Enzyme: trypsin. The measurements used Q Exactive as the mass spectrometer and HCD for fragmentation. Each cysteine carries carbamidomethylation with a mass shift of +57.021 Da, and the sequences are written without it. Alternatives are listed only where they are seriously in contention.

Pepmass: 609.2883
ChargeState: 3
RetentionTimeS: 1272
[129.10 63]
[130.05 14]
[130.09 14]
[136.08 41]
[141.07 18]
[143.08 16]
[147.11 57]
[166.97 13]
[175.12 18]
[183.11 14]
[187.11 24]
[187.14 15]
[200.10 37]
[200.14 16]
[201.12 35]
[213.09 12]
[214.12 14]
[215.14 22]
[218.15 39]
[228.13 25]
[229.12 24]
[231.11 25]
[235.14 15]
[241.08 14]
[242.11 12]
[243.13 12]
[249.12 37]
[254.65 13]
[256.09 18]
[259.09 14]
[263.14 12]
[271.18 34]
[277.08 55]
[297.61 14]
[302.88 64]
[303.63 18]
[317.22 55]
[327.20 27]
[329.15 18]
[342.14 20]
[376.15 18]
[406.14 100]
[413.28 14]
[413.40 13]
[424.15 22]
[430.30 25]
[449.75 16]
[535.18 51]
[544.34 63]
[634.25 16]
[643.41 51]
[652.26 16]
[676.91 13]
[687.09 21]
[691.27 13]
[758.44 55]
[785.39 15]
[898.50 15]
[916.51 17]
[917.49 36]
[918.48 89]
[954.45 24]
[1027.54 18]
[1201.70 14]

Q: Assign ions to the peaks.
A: {"y1-H2O": 129.10, "y1-NH3": 130.09, "y1": 147.11, "y2-H2O": 200.14, "y2-NH3": 201.12, "VN internal": 214.12, "y2": 218.15, "NI internal": 228.13, "EV internal": 229.12, "EE-H2O internal": 241.08, "a2": 249.12, "EE internal": 259.09, "M(ox)E internal": 277.08, "y3": 317.22, "VNI internal": 327.20, "DVN internal": 329.15, "M(ox)EV internal": 376.15, "b3-H2O": 406.14, "b3": 424.15, "y4": 430.30, "y9-H2O²⁺": 449.75, "b4-H2O": 535.18, "y5": 544.34, "b5-H2O": 634.25, "y6": 643.41, "b5": 652.26, "y7": 758.44, "y9-H2O": 898.50, "y9": 916.51, "y10-H2O": 1027.54}

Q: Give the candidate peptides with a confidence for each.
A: EFM(ox)EVEEGTDVNIVAK
Confidence: 99%